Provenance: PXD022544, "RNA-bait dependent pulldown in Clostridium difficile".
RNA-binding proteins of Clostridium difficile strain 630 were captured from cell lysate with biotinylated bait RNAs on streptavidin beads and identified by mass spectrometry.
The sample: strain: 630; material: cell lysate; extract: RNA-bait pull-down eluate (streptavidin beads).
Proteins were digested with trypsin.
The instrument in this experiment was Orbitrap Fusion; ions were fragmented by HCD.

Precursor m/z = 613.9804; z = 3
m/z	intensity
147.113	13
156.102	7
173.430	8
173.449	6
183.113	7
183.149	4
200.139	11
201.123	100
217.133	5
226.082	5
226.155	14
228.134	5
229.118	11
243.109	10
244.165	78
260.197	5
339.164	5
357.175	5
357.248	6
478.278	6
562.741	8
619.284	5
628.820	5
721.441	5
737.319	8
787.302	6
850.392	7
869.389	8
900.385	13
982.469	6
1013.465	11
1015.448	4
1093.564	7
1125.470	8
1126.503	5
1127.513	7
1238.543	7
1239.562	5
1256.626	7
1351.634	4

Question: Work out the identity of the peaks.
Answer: 147.113 -> y1 +K | 244.165 -> y2 +P | 357.248 -> y3 +I | 721.441 -> y6 +HNI | 1093.564 -> y9 +NEE | 1256.626 -> y10 +Y | 628.820 -> y10 2+ | 229.118 -> b2 +DI | 357.175 -> b3 +Q | 226.155 -> y2-H2O | 339.164 -> b3-H2O | 1238.543 -> b10-H2O | 201.123 -> a2 | 200.139 -> int(NL-CO) | 228.134 -> int(NL) | 243.109 -> int(QN) | 478.278 -> int(HNII)

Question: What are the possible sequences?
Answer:
1. DIQNLYNEEHNIIPK (99%)

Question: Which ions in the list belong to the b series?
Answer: b2 and b3.

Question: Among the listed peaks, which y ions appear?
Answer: y1, y2, y3, y6, y9 and y10.

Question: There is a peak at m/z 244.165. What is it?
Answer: The m/z 244.165 peak is y2, meaning the last 2 residues (PK), charge 1+.